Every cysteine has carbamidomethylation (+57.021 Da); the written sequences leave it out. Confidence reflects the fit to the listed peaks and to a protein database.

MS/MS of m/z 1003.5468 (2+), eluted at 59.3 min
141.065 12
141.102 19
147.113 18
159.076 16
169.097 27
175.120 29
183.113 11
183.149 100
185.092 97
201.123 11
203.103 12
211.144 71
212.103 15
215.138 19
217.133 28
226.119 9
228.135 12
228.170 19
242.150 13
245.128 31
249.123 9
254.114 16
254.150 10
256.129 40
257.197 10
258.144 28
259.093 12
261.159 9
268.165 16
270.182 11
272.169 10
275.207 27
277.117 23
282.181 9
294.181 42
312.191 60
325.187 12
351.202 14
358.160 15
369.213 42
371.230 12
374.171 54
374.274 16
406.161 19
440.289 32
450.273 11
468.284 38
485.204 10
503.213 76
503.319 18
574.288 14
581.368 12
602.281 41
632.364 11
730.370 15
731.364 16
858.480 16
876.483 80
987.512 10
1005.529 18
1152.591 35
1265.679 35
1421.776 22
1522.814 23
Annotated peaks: 147.113: y1; 275.207: y2; 374.274: y3; 503.319: y4; 632.364: y5; 876.483: y7; 1005.529: y8; 1152.591: y9; 1265.679: y10; 1421.776: y12; 1522.814: y13; 203.103: b2; 257.197: y2-H2O; 858.480: y7-H2O; 987.512: y8-H2O; 185.092: b2-H2O; 256.129: b3-H2O; 258.144: int(TGV); 270.182: int(GVI); 282.181: int(APL); 294.181: int(PLT-H2O); 312.191: int(PLT); 358.160: int(EEV); 369.213: int(PLTG); 371.230: int(LTGV); 374.171: int(FEP); 406.161: int(FEE); 468.284: int(PLTGV); 503.213: int(EPFE); 581.368: int(PLTGVI); 602.281: int(PFEEV)
Interpretation: TTAPLTGVIFEPFEEVKK (confidence 0.99)
Modified residues: none
Mass error: +0.9 ppm
Intensity explained: 59%
Bonds covered: 12 of 17
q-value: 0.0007
Precursor neutral mass: 2005.079 Da
Peptide ends: one end was not made by the enzyme
Stretches of unproven order: A3-L5, G7-V8, P12-F13

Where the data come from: Proteins were proteolysed with trypsin. The peptide ions were fragmented by HCD.